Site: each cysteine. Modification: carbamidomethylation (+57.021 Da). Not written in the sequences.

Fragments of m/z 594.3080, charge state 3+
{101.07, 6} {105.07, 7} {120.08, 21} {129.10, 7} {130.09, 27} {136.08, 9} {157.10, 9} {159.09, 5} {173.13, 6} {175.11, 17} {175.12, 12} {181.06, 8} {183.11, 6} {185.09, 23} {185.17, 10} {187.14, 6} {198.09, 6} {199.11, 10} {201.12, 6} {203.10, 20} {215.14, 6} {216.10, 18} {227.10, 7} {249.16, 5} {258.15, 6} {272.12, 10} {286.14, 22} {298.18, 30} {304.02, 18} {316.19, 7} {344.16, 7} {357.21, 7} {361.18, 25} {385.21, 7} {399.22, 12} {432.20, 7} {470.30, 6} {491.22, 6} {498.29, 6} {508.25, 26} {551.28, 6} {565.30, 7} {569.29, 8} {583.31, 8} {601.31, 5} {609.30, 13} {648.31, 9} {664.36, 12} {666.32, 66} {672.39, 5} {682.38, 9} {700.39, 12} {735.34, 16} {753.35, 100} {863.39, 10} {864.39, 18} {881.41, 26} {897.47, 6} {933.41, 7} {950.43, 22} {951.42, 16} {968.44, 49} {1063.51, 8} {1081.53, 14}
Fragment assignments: 175.12 y1+ +R; 361.18 y3+ +GE; 508.25 y4+ +F; 609.30 y5+ +T; 666.32 y6+ +G; 753.35 y7+ +S; 881.41 y8+ +Q; 968.44 y9+ +S; 1081.53 y10+ +L; 203.10 b2+ +TT; 316.19 b3+ +L; 700.39 b7+; 344.16 y3-NH3+; 648.31 y6-H2O+; 735.34 y7-H2O+; 863.39 y8-H2O+; 864.39 y8-NH3+; 432.20 y8-H2O++; 950.43 y9-H2O+; 951.42 y9-NH3+; 1063.51 y10-H2O+; 185.09 b2-H2O+; 298.18 b3-H2O+; 569.29 b6-H2O+; 682.38 b7-H2O+; 175.11 a2+; 672.39 a7+; 173.13 int. LS-CO; 183.11 int. LS-H2O; 187.14 int. TL-CO; 198.09 int. SQ-H2O; 201.12 int. LS; 215.14 int. TL; 216.10 int. SQ; 272.12 int. VDG; 286.14 int. DGL; 385.21 int. LVDG; 399.22 int. DGLL; 101.07 imm. Q; 120.08 imm. F
Proposed peptide: TTLVDGLLSQSGTFGER
Estimated probability: 99%
Lower-ranked matches: none close
Modifications: none | Elemental formula: C76H125N21O28 | Precursor mass error: +1.1 ppm | Intensity explained: 78% | Bonds covered: 11 of 16

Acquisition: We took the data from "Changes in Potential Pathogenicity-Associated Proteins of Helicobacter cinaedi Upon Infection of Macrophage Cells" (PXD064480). This sample is of Helicobacter cinaedi CCUG 18818 = ATCC BAA-847 origin. Sample details: strain: ATCC BAA-847. Digestion: trypsin. Which instrument? Q Exactive HF.